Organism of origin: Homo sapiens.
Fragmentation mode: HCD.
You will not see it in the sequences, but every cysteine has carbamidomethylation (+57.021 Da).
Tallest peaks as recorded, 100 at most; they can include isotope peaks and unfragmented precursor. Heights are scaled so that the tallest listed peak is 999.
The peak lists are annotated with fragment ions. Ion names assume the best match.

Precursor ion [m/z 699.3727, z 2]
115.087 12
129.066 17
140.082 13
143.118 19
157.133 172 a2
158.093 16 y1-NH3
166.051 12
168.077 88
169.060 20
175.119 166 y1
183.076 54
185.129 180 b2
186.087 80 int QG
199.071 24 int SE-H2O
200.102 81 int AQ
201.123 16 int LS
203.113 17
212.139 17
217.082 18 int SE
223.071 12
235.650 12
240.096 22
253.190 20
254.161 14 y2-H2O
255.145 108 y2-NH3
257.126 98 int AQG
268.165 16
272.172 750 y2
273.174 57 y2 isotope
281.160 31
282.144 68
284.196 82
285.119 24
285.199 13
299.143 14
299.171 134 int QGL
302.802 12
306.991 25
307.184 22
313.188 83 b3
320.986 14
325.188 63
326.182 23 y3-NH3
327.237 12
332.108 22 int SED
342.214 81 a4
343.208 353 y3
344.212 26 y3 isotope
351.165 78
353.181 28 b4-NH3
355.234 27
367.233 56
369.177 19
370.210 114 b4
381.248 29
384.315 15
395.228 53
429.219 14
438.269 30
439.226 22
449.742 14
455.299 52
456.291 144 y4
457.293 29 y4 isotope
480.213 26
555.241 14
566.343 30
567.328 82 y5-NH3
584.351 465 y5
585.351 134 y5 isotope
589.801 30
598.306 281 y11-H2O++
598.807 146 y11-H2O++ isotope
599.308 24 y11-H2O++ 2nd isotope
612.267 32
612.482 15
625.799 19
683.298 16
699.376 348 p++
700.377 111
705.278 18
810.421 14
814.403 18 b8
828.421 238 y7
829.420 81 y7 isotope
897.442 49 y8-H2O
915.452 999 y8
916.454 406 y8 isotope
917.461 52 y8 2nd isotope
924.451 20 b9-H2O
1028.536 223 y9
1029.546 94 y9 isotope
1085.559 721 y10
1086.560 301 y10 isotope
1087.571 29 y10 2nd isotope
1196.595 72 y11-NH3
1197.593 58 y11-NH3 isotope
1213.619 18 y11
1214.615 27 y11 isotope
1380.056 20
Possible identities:
1. IAQGLSEDQLAPR, 99%
Formula: C59H100N18O21
Monoisotopic mass: 1396.7310 Da
Explained intensity: 84%
Cleavages seen: 10 of 12
Measured neutral mass: 1396.731 Da
Residues the ladder does not order: I1-A2, E7-D8